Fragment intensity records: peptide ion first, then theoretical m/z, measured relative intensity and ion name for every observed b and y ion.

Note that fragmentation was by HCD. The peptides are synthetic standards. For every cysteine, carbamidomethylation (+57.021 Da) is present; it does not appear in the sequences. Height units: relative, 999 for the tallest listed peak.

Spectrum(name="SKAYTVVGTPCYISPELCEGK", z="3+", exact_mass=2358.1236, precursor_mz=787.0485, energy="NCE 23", peaks=[(147.113, 49, "y1"), (204.134, 47, "y2"), (216.134, 36, "b2"), (333.177, 30, "y3"), (416.697, 339, "y7 2+"), (450.235, 49, "b4"), (454.248, 29, "b9 2+"), (460.213, 224, "y8 2+"), (493.208, 84, "y4"), (516.755, 22, "y9 2+"), (551.282, 33, "b5"), (582.790, 49, "b11 2+"), (598.287, 67, "y10 2+"), (606.292, 86, "y5"), (650.351, 189, "b6"), (664.321, 100, "b12 2+"), (720.863, 99, "b13 2+"), (726.828, 742, "y12 2+"), (735.334, 25, "y6"), (749.419, 185, "b7"), (764.379, 179, "b14 2+"), (777.352, 47, "y13 2+"), (805.863, 73, "y14 2+"), (832.387, 847, "y7"), (855.397, 68, "y15 2+"), (907.488, 325, "b9"), (919.419, 999, "y8"), (1032.503, 281, "y9"), (1164.572, 86, "b11"), (1195.566, 106, "y10"), (1327.635, 78, "b12"), (1440.719, 45, "b13"), (1452.650, 50, "y12"), (1527.751, 36, "b14")])

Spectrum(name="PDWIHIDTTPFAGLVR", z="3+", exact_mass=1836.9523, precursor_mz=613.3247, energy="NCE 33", peaks=[(175.119, 79, "y1"), (213.087, 136, "b2"), (258.169, 9, "y5 2+"), (274.187, 22, "y2"), (325.158, 92, "b5 2+"), (380.229, 492, "y7 2+"), (381.700, 21, "b6 2+"), (387.271, 28, "y3"), (399.166, 123, "b3"), (430.753, 17, "y8 2+"), (439.214, 223, "b7 2+"), (444.293, 290, "y4"), (489.738, 95, "b8 2+"), (512.250, 53, "b4"), (515.330, 585, "y5"), (540.261, 35, "b9 2+"), (588.788, 11, "b10 2+"), (649.309, 221, "b5"), (662.398, 431, "y6"), (663.862, 63, "y12 2+"), (720.404, 16, "y13 2+"), (759.451, 999, "y7"), (762.393, 104, "b6"), (813.444, 20, "y14 2+"), (860.499, 60, "y8"), (870.957, 43, "y15 2+"), (877.420, 70, "b7"), (961.547, 69, "y9"), (978.468, 52, "b8"), (1076.573, 144, "y10"), (1079.516, 72, "b9"), (1189.658, 32, "y11"), (1326.716, 13, "y12")])

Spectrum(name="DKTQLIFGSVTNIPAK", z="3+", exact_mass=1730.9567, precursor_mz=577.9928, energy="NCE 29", peaks=[(147.113, 104, "y1"), (218.150, 51, "y2"), (237.121, 17, "b4 2+"), (244.129, 66, "b2"), (293.663, 65, "b5 2+"), (315.203, 846, "y3"), (322.192, 39, "y6 2+"), (350.205, 76, "b6 2+"), (371.727, 55, "y7 2+"), (415.243, 26, "y8 2+"), (423.740, 44, "b7 2+"), (428.287, 118, "y4"), (443.753, 21, "y9 2+"), (452.250, 25, "b8 2+"), (473.235, 181, "b4"), (495.766, 13, "b9 2+"), (517.287, 112, "y10 2+"), (542.330, 219, "y5"), (545.301, 13, "b10 2+"), (586.320, 762, "b5"), (595.824, 28, "b11 2+"), (643.377, 999, "y6"), (652.846, 13, "b12 2+"), (699.404, 576, "b6"), (709.388, 18, "b13 2+"), (742.446, 234, "y7"), (744.925, 17, "y14 2+"), (829.478, 233, "y8"), (846.472, 74, "b7"), (886.499, 507, "y9"), (903.493, 66, "b8"), (990.525, 90, "b9"), (1033.568, 310, "y10"), (1089.594, 13, "b10")])